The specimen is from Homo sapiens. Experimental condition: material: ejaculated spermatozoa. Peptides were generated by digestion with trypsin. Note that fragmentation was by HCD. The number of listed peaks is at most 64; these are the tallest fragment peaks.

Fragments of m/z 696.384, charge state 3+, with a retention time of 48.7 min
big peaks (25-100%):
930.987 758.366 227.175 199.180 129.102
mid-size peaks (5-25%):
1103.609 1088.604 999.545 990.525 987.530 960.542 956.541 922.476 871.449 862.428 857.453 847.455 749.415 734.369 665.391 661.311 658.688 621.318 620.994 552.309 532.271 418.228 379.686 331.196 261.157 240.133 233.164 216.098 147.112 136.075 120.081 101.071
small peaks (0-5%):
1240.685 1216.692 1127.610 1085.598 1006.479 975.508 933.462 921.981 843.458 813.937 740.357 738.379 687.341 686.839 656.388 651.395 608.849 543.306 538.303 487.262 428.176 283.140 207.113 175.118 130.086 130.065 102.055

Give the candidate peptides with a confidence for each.
ILFSEKEIQKLPENSPSK
Probability correct: 0.99

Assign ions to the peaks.
758.366 [y7], 199.180 [a2], 930.987 [y16^2], 227.175 [b2], 129.102 [y1-18], 120.081 [imm(F)], 871.449 [y8], 857.453 [y15^2], 331.196 [y3], 987.530 [y17^2], 379.686 [y7^2], 999.545 [y9], 147.112 [y1], 665.391 [b11^2], 620.994 [y16^3], 418.228 [y4], 922.476 [y16-17^2], 532.271 [y5], 658.688 [y17^3], 101.071 [imm(Q)], 233.164 [int. LF-28], 749.415 [y13^2], 847.455 [b7], 661.311 [y6], 261.157 [int. LF], 1088.604 [b9], 960.542 [b8], 1127.610 [y10], 740.357 [y7-18], 813.937 [y14^2], 130.086 [y1-17], 656.388 [b11-18^2], 1240.685 [y11], 428.176 [int. PENS], 921.981 [y16-18^2], 1216.692 [b10], 102.055 [imm(E)], 608.849 [b10^2]